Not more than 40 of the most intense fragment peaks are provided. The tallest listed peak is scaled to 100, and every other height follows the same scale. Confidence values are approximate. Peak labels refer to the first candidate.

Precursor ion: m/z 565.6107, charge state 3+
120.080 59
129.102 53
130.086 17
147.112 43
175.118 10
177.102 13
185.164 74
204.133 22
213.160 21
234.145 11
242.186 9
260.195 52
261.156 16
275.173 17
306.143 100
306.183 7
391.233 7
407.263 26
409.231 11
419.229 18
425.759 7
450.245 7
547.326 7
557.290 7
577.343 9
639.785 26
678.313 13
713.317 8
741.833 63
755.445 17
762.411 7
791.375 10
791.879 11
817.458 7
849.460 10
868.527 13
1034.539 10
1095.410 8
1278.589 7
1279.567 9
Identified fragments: 147.112 -> y1; 204.133 -> y2; 275.173 -> y3; 817.458 -> y8; 409.231 -> y8²⁺; 1278.589 -> y12; 639.785 -> y12²⁺; 713.317 -> y13²⁺; 741.833 -> y14²⁺; 791.375 -> y15²⁺; 213.160 -> b2; 129.102 -> y1-H2O; 130.086 -> y1-NH3; 557.290 -> y6-NH3; 185.164 -> a2; 242.186 -> a3; 120.080 -> immonium F; 791.879 -> y15²⁺ isotope
Leading candidate: LVGFC[Carbamidomethyl]DADSRGEIAGK
Estimated confidence: firm
Mods: carbamidomethylation on C5 | Elemental formula: C71H115N21O25S | Theoretical neutral mass: 1693.8094 Da | Precursor error: +0.5 ppm | Share of listed intensity explained: 55% | Backbone bonds with an ion: 8 of 15 | Taxon: Caenorhabditis elegans | Residues the ladder does not order: C5-D8, S9-I13

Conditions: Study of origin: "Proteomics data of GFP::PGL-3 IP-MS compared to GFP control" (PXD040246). Species: Caenorhabditis elegans. The sample: material: embryos; treatment: heat stress (26 °C); extract: GFP-Trap immunoprecipitation. The protease here was trypsin. Fragmentation by HCD; spectra measured on Orbitrap Exploris 480.